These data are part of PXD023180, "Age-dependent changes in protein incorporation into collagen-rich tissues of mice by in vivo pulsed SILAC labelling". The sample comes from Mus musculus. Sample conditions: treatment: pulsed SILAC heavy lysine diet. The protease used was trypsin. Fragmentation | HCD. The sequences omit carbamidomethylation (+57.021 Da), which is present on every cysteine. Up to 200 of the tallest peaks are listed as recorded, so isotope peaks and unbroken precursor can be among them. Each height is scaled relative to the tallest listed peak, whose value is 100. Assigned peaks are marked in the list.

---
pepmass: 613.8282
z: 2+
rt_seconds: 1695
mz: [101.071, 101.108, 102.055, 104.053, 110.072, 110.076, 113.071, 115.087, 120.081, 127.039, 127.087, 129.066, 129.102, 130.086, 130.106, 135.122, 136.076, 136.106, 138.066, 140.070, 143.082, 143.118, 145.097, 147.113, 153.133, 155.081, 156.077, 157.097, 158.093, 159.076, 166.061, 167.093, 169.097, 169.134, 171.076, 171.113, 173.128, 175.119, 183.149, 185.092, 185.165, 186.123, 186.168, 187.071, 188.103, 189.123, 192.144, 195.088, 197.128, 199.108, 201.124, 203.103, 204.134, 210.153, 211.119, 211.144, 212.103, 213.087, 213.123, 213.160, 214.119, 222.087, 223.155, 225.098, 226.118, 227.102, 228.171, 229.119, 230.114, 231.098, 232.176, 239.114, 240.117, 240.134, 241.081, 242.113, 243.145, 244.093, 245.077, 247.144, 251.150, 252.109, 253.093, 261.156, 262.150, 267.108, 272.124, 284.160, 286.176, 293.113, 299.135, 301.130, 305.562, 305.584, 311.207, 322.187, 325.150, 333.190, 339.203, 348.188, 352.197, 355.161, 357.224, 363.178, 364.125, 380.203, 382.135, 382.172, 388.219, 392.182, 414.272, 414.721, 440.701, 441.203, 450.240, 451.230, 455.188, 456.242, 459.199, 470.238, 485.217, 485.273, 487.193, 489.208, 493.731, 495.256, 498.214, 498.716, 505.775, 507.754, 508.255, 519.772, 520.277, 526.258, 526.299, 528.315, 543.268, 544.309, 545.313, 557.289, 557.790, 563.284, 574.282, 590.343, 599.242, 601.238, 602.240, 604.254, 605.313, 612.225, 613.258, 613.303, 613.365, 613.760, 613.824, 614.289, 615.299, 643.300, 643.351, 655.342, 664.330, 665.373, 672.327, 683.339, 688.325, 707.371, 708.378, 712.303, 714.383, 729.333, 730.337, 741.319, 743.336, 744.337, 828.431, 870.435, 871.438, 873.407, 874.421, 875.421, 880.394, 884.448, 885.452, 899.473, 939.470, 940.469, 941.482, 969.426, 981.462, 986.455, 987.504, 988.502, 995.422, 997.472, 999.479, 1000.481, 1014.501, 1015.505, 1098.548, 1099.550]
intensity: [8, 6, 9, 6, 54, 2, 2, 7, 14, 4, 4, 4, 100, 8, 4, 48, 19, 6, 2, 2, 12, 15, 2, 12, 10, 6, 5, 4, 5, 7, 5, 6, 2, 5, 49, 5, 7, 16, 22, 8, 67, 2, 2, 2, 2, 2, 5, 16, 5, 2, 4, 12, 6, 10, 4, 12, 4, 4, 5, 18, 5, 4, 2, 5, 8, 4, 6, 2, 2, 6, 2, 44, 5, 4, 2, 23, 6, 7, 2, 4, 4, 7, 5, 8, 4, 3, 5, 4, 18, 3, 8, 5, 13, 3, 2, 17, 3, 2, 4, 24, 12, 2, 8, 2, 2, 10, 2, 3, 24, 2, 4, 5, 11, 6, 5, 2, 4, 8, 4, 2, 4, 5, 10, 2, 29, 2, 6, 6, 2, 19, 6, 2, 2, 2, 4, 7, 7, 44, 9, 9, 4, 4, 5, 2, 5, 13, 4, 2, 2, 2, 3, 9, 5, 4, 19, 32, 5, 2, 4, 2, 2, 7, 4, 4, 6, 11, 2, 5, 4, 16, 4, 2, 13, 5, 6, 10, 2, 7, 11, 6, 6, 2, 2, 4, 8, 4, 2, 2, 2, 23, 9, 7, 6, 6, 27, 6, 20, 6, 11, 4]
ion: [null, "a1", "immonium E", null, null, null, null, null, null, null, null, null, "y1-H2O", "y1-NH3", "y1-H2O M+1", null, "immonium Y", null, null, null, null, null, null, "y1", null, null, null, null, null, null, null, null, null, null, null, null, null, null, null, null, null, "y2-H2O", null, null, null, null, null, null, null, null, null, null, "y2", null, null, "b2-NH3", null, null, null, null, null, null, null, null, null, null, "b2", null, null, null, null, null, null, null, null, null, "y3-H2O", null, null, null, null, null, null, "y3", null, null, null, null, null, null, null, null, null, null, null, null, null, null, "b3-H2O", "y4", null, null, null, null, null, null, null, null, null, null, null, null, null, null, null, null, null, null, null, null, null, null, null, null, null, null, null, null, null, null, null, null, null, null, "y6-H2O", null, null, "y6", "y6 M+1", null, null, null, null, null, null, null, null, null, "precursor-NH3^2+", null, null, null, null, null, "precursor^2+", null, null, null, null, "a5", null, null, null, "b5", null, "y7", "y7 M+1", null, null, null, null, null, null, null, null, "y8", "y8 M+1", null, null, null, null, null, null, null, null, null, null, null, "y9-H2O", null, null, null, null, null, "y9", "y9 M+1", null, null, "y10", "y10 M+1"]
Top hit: KVEYYPVSGGK
Match probability: 99%
Chemical formula: C57H87N13O17; Calculated monoisotopic mass: 1225.6343 Da; Explained intensity: 23%; Cleavages seen: 9 of 10; Source protein: Collagen alpha-1(XII) chain (Col12a1, Q60847); Observed mass: 1225.642 Da; Cleavage: one end was not made by the enzyme; Order taken from the database: P6-V7